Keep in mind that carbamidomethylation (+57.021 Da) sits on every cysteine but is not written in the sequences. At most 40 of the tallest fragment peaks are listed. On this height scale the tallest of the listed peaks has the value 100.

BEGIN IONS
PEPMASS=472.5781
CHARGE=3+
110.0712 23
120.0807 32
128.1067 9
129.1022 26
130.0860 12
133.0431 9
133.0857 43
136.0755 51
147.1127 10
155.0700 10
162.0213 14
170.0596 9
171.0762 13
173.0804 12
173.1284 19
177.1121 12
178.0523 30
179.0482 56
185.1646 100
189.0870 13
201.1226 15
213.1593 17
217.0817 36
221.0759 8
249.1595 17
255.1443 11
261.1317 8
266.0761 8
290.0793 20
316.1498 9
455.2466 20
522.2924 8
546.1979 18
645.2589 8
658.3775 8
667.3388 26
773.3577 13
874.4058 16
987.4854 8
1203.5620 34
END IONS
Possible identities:
1) LVTDLTKVHTEC [confident]
PTMs: only the fixed ones; Share of listed intensity explained: 41%; Species: Homo sapiens
Identified fragments: 185.16 = a2 | 179.05 = y1 | 1203.56 = y10 | 110.07 = imm. H | 290.08 = y2-18 | 546.20 = y4 | 213.16 = b2 | 874.41 = y7 | 773.36 = y6 | 133.04 = imm. C(cam) | 316.15 = internal-VTD | 987.49 = y8 | 645.26 = y5

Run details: Sample source (organism): Homo sapiens. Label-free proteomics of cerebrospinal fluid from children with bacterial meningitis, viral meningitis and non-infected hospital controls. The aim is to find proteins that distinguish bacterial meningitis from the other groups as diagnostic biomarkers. The sample: material: cerebrospinal fluid. Proteins were proteolysed with trypsin. Recorded on Q Exactive. The software merged each recognised isotope cluster into one peak at charge 1.